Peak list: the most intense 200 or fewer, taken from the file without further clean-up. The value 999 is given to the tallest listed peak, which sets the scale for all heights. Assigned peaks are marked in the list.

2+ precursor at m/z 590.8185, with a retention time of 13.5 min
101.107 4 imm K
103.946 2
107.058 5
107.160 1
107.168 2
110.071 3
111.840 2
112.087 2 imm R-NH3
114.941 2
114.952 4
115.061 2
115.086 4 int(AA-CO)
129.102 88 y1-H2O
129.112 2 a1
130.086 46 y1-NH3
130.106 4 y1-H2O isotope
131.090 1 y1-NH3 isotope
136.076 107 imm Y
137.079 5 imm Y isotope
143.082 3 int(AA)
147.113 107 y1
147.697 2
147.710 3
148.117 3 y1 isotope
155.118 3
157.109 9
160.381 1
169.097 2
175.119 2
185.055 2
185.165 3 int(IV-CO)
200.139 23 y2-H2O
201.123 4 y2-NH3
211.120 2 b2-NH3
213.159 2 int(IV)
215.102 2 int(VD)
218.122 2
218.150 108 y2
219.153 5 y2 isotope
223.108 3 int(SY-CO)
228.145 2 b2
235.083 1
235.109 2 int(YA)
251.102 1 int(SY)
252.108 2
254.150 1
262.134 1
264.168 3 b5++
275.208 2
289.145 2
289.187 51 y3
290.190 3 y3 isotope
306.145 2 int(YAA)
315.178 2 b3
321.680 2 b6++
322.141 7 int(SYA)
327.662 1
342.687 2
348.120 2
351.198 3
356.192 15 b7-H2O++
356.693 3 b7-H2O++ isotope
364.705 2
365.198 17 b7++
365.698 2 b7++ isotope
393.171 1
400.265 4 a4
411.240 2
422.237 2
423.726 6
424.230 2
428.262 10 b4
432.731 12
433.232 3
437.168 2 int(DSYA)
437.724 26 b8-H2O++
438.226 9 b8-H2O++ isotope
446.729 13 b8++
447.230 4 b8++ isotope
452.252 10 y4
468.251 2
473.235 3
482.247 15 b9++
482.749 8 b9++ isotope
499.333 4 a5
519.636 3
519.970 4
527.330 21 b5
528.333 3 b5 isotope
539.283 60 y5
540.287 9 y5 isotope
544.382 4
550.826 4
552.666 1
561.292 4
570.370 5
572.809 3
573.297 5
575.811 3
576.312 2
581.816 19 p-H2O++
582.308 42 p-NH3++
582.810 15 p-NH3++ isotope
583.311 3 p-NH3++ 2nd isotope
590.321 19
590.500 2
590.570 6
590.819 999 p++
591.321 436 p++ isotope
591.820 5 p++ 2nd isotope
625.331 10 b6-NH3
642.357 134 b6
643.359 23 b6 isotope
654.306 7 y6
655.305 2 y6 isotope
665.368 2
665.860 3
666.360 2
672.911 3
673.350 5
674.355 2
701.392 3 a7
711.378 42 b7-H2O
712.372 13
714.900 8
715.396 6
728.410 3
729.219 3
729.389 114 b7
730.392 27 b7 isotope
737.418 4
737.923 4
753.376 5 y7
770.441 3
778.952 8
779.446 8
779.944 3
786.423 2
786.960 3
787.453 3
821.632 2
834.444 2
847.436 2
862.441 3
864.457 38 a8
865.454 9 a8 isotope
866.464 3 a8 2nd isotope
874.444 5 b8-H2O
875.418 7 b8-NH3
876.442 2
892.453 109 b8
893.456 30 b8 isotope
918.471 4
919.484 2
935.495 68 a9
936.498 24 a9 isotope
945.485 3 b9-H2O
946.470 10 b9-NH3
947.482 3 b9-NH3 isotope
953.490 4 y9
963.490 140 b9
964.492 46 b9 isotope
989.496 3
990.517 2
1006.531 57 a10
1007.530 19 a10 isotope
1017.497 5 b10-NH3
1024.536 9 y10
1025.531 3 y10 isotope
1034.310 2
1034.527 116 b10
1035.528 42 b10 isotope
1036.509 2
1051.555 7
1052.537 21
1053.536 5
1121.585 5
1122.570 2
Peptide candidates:
#1 RASIVDSYAAK (almost certain)
Mods: none; Error: -2.0 ppm; Backbone bonds with an ion: 10 of 10; Protein: Trigger factor (tig, B2UQZ3); Species: Akkermansia muciniphila; Precursor neutral mass: 1179.622 Da; Order taken from the database: none

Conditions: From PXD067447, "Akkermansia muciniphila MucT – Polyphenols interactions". The sample is from Akkermansia muciniphila ATCC BAA-835. Conditions of this sample: strain: MucT (ATCC BAA-835); material: cells; medium: basal medium; treatment: vehicle control; time: 12 h. For digestion, trypsin was used. The fragmentation method was HCD, and the measurements were made on Orbitrap Exploris 480.